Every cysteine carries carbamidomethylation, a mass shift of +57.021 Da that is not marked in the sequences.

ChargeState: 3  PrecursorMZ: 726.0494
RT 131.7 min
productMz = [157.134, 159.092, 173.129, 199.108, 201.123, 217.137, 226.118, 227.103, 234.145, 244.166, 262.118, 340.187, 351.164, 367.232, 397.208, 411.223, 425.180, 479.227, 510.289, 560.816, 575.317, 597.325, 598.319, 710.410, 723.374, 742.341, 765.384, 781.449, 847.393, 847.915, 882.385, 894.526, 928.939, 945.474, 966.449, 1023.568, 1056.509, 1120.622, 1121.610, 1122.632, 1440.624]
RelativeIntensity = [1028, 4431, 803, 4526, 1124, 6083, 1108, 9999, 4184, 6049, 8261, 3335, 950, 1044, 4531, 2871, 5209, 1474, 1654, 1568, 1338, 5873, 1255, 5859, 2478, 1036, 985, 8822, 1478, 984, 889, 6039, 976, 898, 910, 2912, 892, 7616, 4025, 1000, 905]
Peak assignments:
* 234.145 = y2+
* 397.208 = y3+
* 199.108 = y3++
* 510.289 = y4+
* 597.325 = y5+
* 710.410 = y6+
* 781.449 = y7+
* 894.526 = y8+
* 1023.568 = y9+
* 1120.622 = y10+
* 560.816 = y10++
* 262.118 = b2+
* 425.180 = b3+
* 765.384 = b6+
* 1056.509 = b9+
* 173.129 = int IS-CO
* 201.123 = int IS
* 227.103 = int PE
* 340.187 = int PEL
* 411.223 = int PELA
Proposed peptide: FNYVQLGSFPELAISLYSK
Estimated confidence: 0.99
PTMs: none
Molecular formula: C104H154N22O29
Precursor mass error: +0.5 ppm
Backbone bonds with an ion: 12 of 18
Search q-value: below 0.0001
Protein match: Transporter substrate-binding domain-containing protein (IGS65_001110, A0AAX1K2U7)
Organism: Streptococcus mutans
Measured neutral mass: 2175.126 Da
Order not shown by the fragments: F1-N2, V4-L6, G7-F9, S18-K19

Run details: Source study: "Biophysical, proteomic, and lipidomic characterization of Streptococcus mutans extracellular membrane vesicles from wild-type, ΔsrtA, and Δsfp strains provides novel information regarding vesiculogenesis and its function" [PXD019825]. The material is from Streptococcus mutans serotype C. The sample: material: cytoplasmic membrane; medium: Terleckyj defined medium; genotype: sfp deletion. Proteins were cut into peptides with trypsin. The peptides were measured on Q Exactive HF.